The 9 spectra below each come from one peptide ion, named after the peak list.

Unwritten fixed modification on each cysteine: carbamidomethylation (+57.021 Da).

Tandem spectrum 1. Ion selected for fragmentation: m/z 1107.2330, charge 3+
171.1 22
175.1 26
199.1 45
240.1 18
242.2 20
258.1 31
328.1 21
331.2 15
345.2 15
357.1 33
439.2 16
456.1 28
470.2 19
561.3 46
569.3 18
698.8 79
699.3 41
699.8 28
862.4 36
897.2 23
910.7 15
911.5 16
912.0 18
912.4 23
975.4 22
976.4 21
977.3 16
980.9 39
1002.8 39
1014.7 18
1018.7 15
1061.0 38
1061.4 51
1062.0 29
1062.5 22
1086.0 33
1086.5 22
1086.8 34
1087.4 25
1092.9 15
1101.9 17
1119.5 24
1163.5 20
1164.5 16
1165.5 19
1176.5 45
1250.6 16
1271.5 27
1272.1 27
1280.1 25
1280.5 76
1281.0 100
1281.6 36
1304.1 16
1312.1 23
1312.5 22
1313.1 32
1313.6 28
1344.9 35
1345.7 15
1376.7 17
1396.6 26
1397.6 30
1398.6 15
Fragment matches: 171.1 is a2 | 175.1 is y1 | 199.1 is b2 | 328.1 is b3 | 331.2 is y2 | 439.2 is b4-NH3 | 456.1 is b4 | 561.3 is y4 | 569.3 is b5 | 698.8 is y12++ | 1092.9 is y19++ | 1176.5 is b22++ | 1312.1 is y23++ | 1313.6 is b24-H2O++ | 1396.6 is y12
Shortlist:
1) VVEQLKPLLDKGDM[Oxidation]IIDGGNSLYEDTERR, 0.90
Chemical formula: C142H235N39O50S
Precursor mass error: +0.2 ppm

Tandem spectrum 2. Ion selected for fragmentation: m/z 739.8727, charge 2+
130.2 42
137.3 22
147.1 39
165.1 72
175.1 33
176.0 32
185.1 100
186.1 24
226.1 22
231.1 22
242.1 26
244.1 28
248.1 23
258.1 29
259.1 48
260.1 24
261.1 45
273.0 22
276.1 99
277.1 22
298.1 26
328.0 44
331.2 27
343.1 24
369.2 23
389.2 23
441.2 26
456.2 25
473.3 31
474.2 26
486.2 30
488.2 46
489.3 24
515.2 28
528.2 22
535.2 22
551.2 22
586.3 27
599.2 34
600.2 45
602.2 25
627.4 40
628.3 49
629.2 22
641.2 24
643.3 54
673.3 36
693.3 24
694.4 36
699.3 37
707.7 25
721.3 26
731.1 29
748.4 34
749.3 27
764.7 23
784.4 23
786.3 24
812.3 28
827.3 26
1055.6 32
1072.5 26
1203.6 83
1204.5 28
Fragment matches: 147.1 is y1 | 244.1 is y2-H2O | 248.1 is a2 | 258.1 is b2-H2O | 259.1 is b2-NH3 | 276.1 is b2 | 389.2 is b3 | 488.2 is y4 | 602.2 is b5-NH3 or y10++ | 731.1 is prec-H2O++ | 1072.5 is y9-H2O | 1203.6 is y10 | 1204.5 is y10 isotope
Shortlist:
1) FQLETNEELLDK, 0.90
Chemical formula: C65H103N15O24
Precursor mass error: +0.5 ppm

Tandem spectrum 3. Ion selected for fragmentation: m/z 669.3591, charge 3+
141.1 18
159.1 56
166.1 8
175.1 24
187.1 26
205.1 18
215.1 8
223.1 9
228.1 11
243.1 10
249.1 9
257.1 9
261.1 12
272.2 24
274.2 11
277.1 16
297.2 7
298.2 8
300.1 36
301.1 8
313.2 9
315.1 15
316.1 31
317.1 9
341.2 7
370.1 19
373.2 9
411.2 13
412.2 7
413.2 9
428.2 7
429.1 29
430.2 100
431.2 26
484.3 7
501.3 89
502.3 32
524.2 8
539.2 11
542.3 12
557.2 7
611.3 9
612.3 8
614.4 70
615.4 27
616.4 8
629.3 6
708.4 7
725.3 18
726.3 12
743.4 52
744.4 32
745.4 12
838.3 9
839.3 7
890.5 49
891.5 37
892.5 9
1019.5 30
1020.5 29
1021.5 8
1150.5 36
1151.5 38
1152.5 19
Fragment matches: 159.1 is a2 | 175.1 is y1 | 187.1 is b2 | 257.1 is y2-NH3 | 274.2 is y2 | 298.2 is b3-H2O | 316.1 is b3 | 373.2 is y3 | 411.2 is b4-H2O | 413.2 is y4-NH3 | 429.1 is b4 | 430.2 is y4 | 431.2 is y4 isotope | 484.3 is y5-NH3 | 501.3 is y5 | 502.3 is y5 isotope | 524.2 is b5-H2O | 542.3 is b5 | 614.4 is y6 | 615.4 is y6 isotope | 725.3 is b7-H2O or y7-H2O | 743.4 is y7 or b7 | 838.3 is b8-H2O | 890.5 is y8 | 1019.5 is y9 | 1150.5 is y10
Shortlist:
1) SVELLNSIMEFELAGVVR, 0.98
Chemical formula: C89H148N22O28S
Precursor mass error: +0.0 ppm

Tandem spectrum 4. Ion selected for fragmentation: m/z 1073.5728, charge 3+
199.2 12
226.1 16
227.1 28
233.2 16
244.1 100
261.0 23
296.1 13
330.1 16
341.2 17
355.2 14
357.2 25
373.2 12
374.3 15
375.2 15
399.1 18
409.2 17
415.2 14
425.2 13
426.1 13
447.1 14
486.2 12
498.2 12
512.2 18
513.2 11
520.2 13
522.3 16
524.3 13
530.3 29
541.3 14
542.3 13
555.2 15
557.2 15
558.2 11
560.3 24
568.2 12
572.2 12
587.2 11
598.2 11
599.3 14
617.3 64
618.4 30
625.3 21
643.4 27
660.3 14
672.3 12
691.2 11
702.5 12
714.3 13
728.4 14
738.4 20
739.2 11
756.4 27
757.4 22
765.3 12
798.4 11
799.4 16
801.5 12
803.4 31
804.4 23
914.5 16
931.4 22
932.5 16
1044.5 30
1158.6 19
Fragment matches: 199.2 is a2 | 226.1 is y2-H2O | 227.1 is b2 | 244.1 is y2 | 357.2 is y3 | 520.2 is y4 | 599.3 is y5-H2O | 617.3 is y5 | 618.4 is y5 isotope | 625.3 is b6-H2O | 643.4 is b6 | 738.4 is b7-H2O | 739.2 is b7-H2O isotope | 756.4 is b7 | 803.4 is y7 | 914.5 is y8-NH3 | 931.4 is y8 | 932.5 is y8 isotope | 1044.5 is y9
Shortlist:
1) ILLDTSLLATNGFICVDNTLLQGEPYLPK, 0.90
Chemical formula: C146H236N34O45S
Precursor mass error: +0.7 ppm

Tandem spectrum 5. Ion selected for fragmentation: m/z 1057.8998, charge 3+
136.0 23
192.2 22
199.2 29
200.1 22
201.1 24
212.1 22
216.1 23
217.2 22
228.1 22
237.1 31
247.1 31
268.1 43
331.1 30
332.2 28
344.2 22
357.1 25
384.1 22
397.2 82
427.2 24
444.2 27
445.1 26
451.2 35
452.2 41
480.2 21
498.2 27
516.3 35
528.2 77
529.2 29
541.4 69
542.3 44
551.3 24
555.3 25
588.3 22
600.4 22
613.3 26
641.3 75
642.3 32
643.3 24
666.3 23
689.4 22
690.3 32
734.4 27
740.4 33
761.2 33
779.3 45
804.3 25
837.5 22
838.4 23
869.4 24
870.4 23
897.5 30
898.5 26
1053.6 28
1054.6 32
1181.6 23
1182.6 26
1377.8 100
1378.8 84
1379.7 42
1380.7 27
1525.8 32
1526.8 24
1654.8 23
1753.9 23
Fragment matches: 136.0 is Y immonium | 237.1 is a2 | 247.1 is b2-H2O | 427.2 is y4-NH3 | 444.2 is y4 | 451.2 is b4 | 541.4 is y5 | 588.3 is b11++ | 641.3 is y12++ | 666.3 is b6 | 689.4 is y13++ | 761.2 is b7-H2O | 779.3 is b7 | 897.5 is y8 | 1053.6 is y10 | 1054.6 is y19-H2O++ | 1377.8 is y13 | 1378.8 is y13 isotope
Shortlist:
1) YTADSQLPVAEMIVEFPNLGVNNKPALLK, 0.90
Chemical formula: C144H231N35O43S
Precursor mass error: +2.8 ppm

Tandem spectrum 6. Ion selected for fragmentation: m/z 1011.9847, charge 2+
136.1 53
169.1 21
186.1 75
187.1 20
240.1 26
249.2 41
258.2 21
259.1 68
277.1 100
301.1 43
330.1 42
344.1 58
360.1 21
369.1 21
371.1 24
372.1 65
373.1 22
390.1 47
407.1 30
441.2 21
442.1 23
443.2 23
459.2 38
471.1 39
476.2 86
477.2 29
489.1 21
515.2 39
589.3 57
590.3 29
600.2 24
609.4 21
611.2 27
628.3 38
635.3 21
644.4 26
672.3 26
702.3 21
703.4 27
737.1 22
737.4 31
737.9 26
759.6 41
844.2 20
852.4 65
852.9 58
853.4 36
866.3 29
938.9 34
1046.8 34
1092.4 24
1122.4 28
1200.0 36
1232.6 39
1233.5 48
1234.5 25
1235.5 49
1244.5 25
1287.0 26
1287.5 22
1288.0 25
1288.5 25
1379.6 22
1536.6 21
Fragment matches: 136.1 is Y immonium | 169.1 is b2-NH3 | 186.1 is b2 | 301.1 is b3 | 459.2 is y4-NH3 | 476.2 is y4 | 477.2 is y4 isotope | 515.2 is b5 | 589.3 is y5 | 590.3 is y5 isotope | 600.2 is a6 | 611.2 is b6-NH3 | 628.3 is b6 | 702.3 is y6 | 1232.6 is y11
Shortlist:
1) NADVDLYGSEQELINQSK, 0.90
Chemical formula: C85H135N23O34
Precursor mass error: +0.3 ppm

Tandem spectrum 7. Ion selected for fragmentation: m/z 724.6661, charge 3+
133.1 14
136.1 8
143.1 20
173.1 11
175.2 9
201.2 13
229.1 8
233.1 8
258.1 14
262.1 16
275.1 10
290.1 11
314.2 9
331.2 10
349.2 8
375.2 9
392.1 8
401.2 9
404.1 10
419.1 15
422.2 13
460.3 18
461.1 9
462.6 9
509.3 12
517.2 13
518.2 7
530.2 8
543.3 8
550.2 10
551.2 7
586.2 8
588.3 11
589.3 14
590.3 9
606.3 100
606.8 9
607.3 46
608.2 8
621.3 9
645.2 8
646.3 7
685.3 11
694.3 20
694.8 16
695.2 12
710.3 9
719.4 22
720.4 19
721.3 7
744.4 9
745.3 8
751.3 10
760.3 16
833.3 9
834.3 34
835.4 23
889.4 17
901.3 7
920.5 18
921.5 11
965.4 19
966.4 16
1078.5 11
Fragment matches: 143.1 is a2 | 258.1 is y2-NH3 | 275.1 is y2 | 331.2 is b3 | 422.2 is y3 | 460.3 is b4 | 509.3 is y4 | 588.3 is y5-H2O | 589.3 is b5 or y5-NH3 | 606.3 is y5 | 719.4 is y6 | 833.3 is b7 | 834.3 is y7 | 835.4 is y7 isotope | 965.4 is y8 | 1078.5 is y9
Shortlist:
1) GLCEEMLNM[Oxidation]LMDIPSFQK, 0.90
2) GLCEEMLNMLM[Oxidation]DIPSFQK, 0.05
These differ only in where the modification sits.
Chemical formula: C92H150N22O30S4
Precursor mass error: -0.3 ppm

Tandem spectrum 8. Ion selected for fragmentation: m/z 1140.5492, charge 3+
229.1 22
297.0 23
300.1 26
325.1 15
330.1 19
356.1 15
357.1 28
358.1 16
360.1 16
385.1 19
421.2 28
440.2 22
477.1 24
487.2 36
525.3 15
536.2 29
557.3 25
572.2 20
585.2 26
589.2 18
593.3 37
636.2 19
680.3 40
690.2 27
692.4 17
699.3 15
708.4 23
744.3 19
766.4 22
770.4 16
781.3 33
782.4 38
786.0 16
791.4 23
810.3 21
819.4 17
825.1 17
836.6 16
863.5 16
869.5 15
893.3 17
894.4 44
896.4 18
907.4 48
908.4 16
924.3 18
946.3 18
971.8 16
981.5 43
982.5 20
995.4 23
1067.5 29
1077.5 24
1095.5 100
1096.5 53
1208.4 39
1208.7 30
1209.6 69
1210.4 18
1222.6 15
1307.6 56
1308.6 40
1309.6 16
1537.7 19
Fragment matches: 330.1 is b3 | 421.2 is y3 | 477.1 is b4 | 536.2 is y4 | 593.3 is y5 | 680.3 is y6 | 781.3 is y7 | 791.4 is b7 | 893.3 is b16++ | 894.4 is y8 | 981.5 is y9 | 982.5 is y9 isotope | 1077.5 is y10-H2O | 1095.5 is y10 | 1096.5 is y10 isotope | 1208.4 is y11 | 1307.6 is y12 | 1308.6 is y12 isotope
Shortlist:
1) TVEFADQVM[Oxidation]EFTEGQGVDIVLNSLTSGDFVR, 0.90
Chemical formula: C149H231N37O53S
Precursor mass error: +0.6 ppm

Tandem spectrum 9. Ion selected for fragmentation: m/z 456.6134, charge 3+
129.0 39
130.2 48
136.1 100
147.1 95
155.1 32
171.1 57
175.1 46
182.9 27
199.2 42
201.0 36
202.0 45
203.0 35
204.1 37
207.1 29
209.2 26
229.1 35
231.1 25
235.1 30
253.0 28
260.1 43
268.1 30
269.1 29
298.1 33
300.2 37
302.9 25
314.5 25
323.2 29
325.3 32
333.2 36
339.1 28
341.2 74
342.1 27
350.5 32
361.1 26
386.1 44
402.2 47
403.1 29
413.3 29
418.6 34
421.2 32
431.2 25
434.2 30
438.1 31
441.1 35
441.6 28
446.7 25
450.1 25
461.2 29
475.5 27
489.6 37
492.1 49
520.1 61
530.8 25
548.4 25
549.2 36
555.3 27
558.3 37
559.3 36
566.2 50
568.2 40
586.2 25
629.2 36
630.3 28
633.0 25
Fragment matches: 147.1 is y1 | 201.0 is a2 | 229.1 is b2 | 260.1 is y2 | 434.2 is b9++ | 558.3 is y6 | 629.2 is y7
Shortlist:
1) IDILVNAAGAGILK, 0.99
Chemical formula: C62H110N16O18
Precursor mass error: -0.0 ppm

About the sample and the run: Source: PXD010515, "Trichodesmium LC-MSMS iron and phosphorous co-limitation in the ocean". This one is from Trichodesmium erythraeum IMS101. Proteins extracted, embedded in polyacrylamide tube gel, reduced, alkylated, trypsin digested, peptides extracted; label-free LC-MS/MS on Orbitrap Fusion. Sample conditions: strain: IMS101. The proteins underwent trypsin digestion. The instrument in this experiment was Orbitrap Fusion. Fragment tolerance: 0.5 m/z.